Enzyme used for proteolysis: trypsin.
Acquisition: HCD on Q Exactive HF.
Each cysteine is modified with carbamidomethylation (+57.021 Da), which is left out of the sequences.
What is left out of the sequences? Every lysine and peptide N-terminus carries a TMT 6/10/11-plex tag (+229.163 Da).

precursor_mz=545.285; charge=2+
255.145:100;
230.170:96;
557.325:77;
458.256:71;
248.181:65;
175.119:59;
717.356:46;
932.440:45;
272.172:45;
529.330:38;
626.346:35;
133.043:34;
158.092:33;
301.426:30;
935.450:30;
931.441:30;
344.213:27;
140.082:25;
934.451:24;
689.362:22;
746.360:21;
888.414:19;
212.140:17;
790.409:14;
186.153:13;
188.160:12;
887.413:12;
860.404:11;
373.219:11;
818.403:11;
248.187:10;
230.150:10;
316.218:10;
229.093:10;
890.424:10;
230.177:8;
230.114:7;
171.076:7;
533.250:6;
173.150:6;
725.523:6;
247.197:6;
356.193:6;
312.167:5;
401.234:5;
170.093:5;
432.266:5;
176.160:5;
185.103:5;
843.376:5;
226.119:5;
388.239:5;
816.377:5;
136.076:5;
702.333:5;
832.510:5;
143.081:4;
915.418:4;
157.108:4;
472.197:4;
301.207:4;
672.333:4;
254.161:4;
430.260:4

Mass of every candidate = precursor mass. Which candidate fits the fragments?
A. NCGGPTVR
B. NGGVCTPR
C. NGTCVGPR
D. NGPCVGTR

Candidate B: NGGVCTPR. The number of matched b and y ions is 4 for A, 11 for B, 6 for C and 4 for D.

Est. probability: 90%
Peaks accounted for: 175.119 = y1 | 272.172 = y2 | 373.219 = y3 | 533.250 = y4 | 746.360 = y7 | 344.213 = b1 | 401.234 = b2 | 458.256 = b3 | 557.325 = b4 | 717.356 = b5 | 818.403 = b6 | 157.108 = y1-18 | 158.092 = y1-17 | 254.161 = y2-18 | 255.145 = y2-17 | 356.193 = y3-17 | 316.218 = a1 | 430.260 = a3 | 529.330 = a4 | 689.362 = a5 | 790.409 = a6 | 133.043 = imm(C(cam)) | 230.170 = whole tag